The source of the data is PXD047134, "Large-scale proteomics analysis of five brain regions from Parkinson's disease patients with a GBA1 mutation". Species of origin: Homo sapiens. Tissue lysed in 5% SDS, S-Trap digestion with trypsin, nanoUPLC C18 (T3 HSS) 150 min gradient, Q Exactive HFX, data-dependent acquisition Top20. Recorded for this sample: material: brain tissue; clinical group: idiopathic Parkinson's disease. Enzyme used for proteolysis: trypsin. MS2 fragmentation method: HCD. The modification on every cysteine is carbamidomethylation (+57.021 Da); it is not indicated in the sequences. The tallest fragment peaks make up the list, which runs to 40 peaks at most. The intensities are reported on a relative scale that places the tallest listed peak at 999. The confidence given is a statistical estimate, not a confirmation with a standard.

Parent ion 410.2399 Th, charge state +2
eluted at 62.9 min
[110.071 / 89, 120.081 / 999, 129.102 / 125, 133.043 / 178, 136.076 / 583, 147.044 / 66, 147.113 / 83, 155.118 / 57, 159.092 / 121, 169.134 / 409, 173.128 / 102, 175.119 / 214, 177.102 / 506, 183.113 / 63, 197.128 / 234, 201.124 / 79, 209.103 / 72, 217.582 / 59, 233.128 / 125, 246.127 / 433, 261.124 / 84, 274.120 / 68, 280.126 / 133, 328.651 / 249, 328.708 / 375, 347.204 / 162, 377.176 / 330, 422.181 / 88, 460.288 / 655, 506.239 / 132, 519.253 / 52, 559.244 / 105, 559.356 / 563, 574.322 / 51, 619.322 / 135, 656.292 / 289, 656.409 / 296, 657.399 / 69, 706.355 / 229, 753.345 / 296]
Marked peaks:
y1 +R: 175.119
y3 +TA: 347.204
y4 +L: 460.288
y5 +V: 559.356
y6 +P: 656.409
y6^2: 328.708
b2 +YP: 261.124
b5 +VLT: 574.322
a2: 233.128
immonium Y: 136.076
Candidate sequences:
1) YPVLTAR (almost certain, 98%)
Molecular formula: C38H62N10O10
Theoretical neutral mass: 818.4650 Da
Intensity explained: 35%
Bonds covered: 6 of 6
Precursor neutral mass: 818.465 Da
Residues the ladder does not order: none
Looks chimeric with: GFCLPPHCSR/3 at m/z 410.86, with y3 422.181, y4 559.244, y5 656.292, y6 753.345